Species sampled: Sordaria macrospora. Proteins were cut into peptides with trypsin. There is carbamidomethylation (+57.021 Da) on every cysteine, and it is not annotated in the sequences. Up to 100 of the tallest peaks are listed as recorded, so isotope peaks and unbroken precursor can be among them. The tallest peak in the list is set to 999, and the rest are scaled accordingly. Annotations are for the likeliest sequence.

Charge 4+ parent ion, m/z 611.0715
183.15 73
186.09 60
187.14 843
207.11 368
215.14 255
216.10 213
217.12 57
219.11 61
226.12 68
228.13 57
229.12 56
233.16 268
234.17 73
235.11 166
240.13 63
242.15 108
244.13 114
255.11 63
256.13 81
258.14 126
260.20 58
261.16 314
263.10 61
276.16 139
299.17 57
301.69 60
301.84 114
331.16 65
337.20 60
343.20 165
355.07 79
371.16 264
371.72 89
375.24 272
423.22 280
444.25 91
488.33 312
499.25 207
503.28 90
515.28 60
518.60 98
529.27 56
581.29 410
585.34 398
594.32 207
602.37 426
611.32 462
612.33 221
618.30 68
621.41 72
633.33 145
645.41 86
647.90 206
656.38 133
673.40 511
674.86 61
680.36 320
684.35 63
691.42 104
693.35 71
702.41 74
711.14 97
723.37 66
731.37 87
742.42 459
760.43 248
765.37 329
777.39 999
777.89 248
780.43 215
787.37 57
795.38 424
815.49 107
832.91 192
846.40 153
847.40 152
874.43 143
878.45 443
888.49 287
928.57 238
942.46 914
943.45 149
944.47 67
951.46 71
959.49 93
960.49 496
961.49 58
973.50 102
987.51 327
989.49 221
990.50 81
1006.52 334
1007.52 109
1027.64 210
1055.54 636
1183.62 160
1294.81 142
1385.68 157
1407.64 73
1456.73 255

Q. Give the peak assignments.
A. y14^2 (777.39); y8 (942.46); y9 (1055.54); b6 (673.40); b7-H2O (742.42); b5 (602.37); y7 (795.38); y5 (581.29); b5-NH3 (585.34); y6 (680.36); internal IF (261.16); b4 (488.33); b8 (888.49); y3 (423.22); b3 (375.24); internal IF-CO (233.16); internal PASD (371.16); y13 (1456.73); b7 (760.43); y14^2 M+1 (777.89); internal PASDKI (612.33); internal SQ (216.10); internal PASDK (499.25); y15-NH3^2 (832.91); internal FD-CO (235.11); y12 (1385.68); y2 (276.16); b6-NH3 (656.38); y2-H2O (258.14); internal DK (244.13); y14^3 (518.60); internal SDKI (444.25); b7-H2O^2 (371.72); a6 (645.41); internal PAS (256.13); internal IF-CO M+1 (234.17); y12^2 (693.35); internal QP (226.12); internal SDK (331.16); y12-H2O^2 (684.35); internal FD (263.10); internal AF (219.11); b6^2 (337.20); internal NA (186.09); b5^2 (301.69); internal IN (228.13); internal INA (299.17)

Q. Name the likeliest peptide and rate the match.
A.
#1 KFVINASQPASDKIFDVSAFEK, 99%

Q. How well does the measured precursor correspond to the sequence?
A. Calculated m/z 611.0732 implies an error of -2.8 ppm.